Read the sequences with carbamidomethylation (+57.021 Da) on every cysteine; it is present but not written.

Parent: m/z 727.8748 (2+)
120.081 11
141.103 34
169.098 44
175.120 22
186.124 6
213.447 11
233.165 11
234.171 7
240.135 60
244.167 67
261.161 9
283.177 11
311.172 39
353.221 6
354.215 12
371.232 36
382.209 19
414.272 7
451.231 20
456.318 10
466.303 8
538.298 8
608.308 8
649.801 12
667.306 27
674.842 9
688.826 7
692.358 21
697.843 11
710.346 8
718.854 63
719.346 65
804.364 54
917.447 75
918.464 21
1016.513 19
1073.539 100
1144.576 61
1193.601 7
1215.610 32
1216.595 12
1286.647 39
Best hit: APAAAGVIHTDFER
Confidence: 99%
Theoretical neutral mass: 1453.7314 Da
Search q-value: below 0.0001
Protein match: Ribosome-binding ATPase YchF (ychF, Q57BY0)
Position in protein: 305-318
Protein's organism: Brucella abortus
Measured neutral mass: 1453.735 Da
Residues whose order the peaks leave open: T10-D11, F12-E13
Ions assigned: 175.120 y1 | 451.231 y3 | 667.306 y5 | 804.364 y6 | 917.447 y7 | 1016.513 y8 | 1073.539 y9 | 1144.576 y10 | 1215.610 y11 | 608.308 y11(2+) | 1286.647 y12 | 692.358 y13(2+) | 169.098 b2 | 240.135 b3 | 311.172 b4 | 382.209 b5 | 538.298 b7 | 141.103 a2 | 283.177 a4 | 354.215 a5 | 120.081 immonium F

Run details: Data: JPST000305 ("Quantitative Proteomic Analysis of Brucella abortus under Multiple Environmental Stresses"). Sample origin: Brucella abortus. Experimental condition: strain: 104-M; material: cells. Proteolysis: trypsin. MS/MS acquired on Q Exactive.